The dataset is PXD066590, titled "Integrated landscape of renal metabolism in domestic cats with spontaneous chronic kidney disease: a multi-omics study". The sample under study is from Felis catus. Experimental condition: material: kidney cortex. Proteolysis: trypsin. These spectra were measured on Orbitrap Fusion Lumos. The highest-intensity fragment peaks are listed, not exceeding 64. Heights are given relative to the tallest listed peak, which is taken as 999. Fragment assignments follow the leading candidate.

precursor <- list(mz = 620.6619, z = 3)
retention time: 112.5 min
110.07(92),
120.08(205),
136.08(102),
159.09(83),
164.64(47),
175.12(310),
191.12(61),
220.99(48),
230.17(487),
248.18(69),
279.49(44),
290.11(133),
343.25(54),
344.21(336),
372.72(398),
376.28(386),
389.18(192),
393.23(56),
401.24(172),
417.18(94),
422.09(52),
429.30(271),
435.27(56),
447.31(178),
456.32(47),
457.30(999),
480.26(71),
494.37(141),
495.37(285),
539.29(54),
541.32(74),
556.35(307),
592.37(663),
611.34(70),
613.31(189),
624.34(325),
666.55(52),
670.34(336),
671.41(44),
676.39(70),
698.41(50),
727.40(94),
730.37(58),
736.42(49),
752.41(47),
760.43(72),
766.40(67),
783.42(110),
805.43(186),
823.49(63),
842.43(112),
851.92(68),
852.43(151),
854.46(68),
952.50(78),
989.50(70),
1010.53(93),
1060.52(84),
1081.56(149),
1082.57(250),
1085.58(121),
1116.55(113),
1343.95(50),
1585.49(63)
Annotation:
175.12  y1 +R
372.72  y5^2+
539.29  y8^2+ +AFD
624.34  y10^2+ +GI
730.37  y12^2+ +PD
401.24  b2 +[TMT6plex]-GN
613.31  b4 +PD
670.34  b5 +G
783.42  b6 +I
854.46  b7 +A
1116.55  b9 +FD
541.32  y4-NH3
727.40  y5-NH3
842.43  y6-NH3
989.50  y7-NH3
1060.52  y8-NH3
120.08  F immonium
159.09  W immonium
230.17  intact tag
Likeliest peptide: [TMT6plex]-GNPDGIAFDWINRR [99%]
Elemental formula: C80[13C]4H127N24[15N]O23
Calculated mass: 1858.9641 Da
Mass error: -0.1 ppm
Share of listed intensity explained: 34%
Bonds covered: 7 of 13
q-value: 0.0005
Source protein: EGF-like domain-containing protein (LRP2, A0ABI8A380)
Measured neutral mass: 1858.964 Da